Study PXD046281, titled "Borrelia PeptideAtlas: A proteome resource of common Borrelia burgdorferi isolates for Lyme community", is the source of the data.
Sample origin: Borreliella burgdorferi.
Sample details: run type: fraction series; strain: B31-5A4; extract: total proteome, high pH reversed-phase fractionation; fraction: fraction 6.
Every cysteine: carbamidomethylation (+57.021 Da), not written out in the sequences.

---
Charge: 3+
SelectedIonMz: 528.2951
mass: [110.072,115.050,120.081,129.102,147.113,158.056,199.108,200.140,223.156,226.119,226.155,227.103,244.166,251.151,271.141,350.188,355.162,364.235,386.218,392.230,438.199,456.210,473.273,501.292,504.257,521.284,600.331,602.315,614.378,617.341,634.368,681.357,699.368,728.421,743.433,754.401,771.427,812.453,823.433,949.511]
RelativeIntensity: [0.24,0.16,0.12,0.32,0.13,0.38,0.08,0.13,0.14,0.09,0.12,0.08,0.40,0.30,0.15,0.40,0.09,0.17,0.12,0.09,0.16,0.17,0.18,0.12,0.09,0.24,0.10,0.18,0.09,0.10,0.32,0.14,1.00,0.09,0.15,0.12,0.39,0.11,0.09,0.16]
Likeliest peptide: [+42.0106]-N[+0.9840]IIHLHIPEGATPK
Confidence in the match: 99%
Mods: acetylation on the N-terminus and deamidation on N1; Chemical formula: C72H115N19O21; Precursor mass error: +7.6 ppm; Intensity explained: 60%; Neutral mass: 1581.863 Da
Peak assignments:
  147.113 y1
  244.166 y2
  473.273 y5
  602.315 y6
  699.368 y7
  350.188 y7++
  812.453 y8
  949.511 y9
  600.331 y11++
  129.102 y1-H2O
  226.155 y2-H2O
  681.357 y7-H2O
  199.108 int. TP
  223.156 int. IH-CO
  227.103 int. PE
  251.151 int. IH
  355.162 int. PEGA
  364.235 int. IIH
  456.210 int. PEGAT
  501.292 int. IHLH
  110.072 imm(H)